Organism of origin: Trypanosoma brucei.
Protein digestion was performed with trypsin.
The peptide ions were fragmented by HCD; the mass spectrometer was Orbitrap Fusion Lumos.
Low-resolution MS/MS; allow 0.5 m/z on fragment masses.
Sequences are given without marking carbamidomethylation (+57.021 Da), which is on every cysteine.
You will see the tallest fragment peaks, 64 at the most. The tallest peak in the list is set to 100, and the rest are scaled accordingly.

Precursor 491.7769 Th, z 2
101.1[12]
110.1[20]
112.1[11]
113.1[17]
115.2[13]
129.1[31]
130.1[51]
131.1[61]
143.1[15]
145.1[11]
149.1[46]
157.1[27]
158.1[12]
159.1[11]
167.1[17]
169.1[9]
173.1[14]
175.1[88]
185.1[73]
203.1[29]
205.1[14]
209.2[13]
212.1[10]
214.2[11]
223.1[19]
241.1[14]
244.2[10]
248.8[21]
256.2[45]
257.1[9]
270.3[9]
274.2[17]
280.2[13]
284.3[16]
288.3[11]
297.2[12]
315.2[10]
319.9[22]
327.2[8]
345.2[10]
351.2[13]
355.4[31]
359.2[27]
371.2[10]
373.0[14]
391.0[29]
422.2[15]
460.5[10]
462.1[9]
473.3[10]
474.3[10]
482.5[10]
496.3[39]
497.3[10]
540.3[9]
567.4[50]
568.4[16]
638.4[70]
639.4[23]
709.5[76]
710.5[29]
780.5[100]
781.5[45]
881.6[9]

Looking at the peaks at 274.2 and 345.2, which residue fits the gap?
The residue mass of alanine (A) is 71.0, which matches the gap of 71.0.

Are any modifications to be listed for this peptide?
No modification to report.

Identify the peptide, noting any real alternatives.
  TTAAAAHALR (99%)

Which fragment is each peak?
110.1 imm. H, 175.1 y1 or a2, 185.1 b2-H2O, 203.1 b2, 256.2 b3-H2O, 274.2 b3, 284.3 y5++, 288.3 y2, 319.9 y6++, 327.2 b4-H2O, 345.2 b4, 355.4 y7++, 359.2 y3, 391.0 y8++, 496.3 y4, 497.3 y4 isotope, 567.4 y5, 568.4 y5 isotope, 638.4 y6, 639.4 y6 isotope, 709.5 y7, 710.5 y7 isotope, 780.5 y8, 781.5 y8 isotope, 881.6 y9